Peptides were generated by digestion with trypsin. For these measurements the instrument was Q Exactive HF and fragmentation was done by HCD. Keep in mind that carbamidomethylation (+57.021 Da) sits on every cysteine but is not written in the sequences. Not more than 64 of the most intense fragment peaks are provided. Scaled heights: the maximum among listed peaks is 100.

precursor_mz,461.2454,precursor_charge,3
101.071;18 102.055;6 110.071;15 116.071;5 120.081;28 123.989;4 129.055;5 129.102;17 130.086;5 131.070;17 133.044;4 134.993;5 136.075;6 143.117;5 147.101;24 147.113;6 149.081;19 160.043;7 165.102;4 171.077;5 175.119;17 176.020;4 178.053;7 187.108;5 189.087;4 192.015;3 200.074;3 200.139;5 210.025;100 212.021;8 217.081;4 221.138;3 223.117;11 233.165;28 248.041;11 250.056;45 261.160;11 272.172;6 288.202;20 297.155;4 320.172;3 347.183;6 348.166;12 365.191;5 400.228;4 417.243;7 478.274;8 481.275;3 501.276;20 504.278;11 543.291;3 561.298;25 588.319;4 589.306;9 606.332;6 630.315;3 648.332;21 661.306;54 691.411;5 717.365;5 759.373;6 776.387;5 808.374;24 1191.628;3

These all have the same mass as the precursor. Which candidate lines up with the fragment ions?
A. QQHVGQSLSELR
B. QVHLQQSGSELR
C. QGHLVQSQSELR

B, which is QVHLQQSGSELR. Matched ions (b and y): 4 for A, 10 for B and 4 for C.

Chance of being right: 99%
Fragment annotation:
- y5, 561.30
- y6, 648.33
- y2, 288.20
- a1, 101.07
- y1, 175.12
- Imm-H, 110.07
- b3-NH3, 348.17
- y4, 504.28
- b5-NH3, 589.31
- b4, 478.27
- y3, 417.24
- b3-H2O, 347.18
- y7-NH3, 759.37
- Imm-E, 102.06
- b5, 606.33
- y7, 776.39
- b3, 365.19
- a2, 200.14
- b6-NH3, 717.37
- b5-H2O, 588.32
- y5-H2O, 543.29
- y6-H2O, 630.32